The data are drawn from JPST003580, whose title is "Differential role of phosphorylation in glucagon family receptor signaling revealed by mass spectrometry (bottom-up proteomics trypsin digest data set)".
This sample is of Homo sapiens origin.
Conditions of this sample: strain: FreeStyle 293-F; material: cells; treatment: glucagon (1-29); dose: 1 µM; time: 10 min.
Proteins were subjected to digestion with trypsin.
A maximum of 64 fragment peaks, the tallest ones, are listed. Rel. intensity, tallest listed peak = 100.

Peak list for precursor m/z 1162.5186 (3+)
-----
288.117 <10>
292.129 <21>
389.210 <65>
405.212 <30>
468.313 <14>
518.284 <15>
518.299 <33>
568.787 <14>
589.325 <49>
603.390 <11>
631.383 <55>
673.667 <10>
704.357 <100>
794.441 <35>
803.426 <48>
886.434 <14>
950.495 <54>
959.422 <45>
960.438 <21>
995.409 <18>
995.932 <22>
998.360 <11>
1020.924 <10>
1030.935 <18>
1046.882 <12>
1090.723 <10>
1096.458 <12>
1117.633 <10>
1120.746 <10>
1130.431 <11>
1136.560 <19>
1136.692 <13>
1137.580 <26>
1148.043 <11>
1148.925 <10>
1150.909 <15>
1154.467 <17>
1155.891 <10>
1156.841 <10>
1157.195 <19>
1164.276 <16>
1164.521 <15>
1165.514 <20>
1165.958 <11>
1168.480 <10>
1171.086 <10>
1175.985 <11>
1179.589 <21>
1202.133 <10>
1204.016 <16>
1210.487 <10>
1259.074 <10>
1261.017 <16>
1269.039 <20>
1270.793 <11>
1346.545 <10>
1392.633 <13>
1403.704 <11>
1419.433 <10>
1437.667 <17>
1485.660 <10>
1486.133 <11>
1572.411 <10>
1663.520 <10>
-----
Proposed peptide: YQILLYNGDVDMAC[+57.0215]NFMGDEWFVDSLNQK
Confidence in the match: 99%
Modifications: carbamidomethylation on C14
Formula: C155H225N37O49S3
Calculated mass: 3484.5414 Da
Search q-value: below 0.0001
Taxon: Homo sapiens
Order not fixed by the main ion series: Y1-Q2, N7-G8, D9-V10, C14-M17, G18-E20, S25-L26, N27-K29
Matched peaks: 292.129 is b2 | 389.210 is y3 | 405.212 is b3 | 468.313 is int. QILL | 518.299 is b4 | 568.787 is y9^2+ | 589.325 is y5 | 631.383 is b5 | 704.357 is y6 | 794.441 is b6 | 803.426 is y7 | 950.495 is y8 | 995.409 is y16^2+ | 1030.935 is y17^2+ | 1096.458 is y18^2+ | 1136.560 is y9 | 1156.841 is parent-NH3^3+ | 1179.589 is b10 | 1261.017 is y21^2+ | 1346.545 is y23^2+ | 1437.667 is y12